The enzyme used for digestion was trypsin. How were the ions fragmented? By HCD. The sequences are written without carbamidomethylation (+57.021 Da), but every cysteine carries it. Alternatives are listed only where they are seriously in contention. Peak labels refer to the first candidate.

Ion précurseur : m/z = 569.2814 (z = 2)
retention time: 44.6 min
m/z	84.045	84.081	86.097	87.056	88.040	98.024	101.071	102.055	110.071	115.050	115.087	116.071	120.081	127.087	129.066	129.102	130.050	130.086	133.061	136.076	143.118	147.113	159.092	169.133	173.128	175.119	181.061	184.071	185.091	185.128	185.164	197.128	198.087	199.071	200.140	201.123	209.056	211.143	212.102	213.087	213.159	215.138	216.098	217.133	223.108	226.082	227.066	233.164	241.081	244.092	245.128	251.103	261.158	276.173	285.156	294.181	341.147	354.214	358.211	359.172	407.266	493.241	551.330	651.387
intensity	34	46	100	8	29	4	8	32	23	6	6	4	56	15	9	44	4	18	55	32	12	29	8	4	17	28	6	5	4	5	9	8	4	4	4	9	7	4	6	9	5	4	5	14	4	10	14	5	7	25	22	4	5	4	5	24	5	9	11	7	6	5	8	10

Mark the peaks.
84.045 imm. E-H2O, 84.081 imm. K-NH3, 86.097 imm. L/I, 87.056 imm. N, 88.040 a1, 101.071 imm. Q, 102.055 imm. E, 120.081 imm. F, 129.102 y1-H2O, 130.086 y1-NH3, 147.113 y1, 216.098 a2, 226.082 b2-H2O, 227.066 b2-NH3, 244.092 b2, 276.173 y2-H2O, 294.181 y2, 341.147 internal ENP, 358.211 internal PFI, 359.172 internal NPF, 407.266 y3, 651.387 y5

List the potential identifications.
DQENPFIFK
Chance of being right: 0.99
Other contenders: nothing close

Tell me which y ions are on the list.
y1, y2, y3 and y5.

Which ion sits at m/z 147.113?
m/z 147.113 represents y1, namely the last residue (K), charge 1+.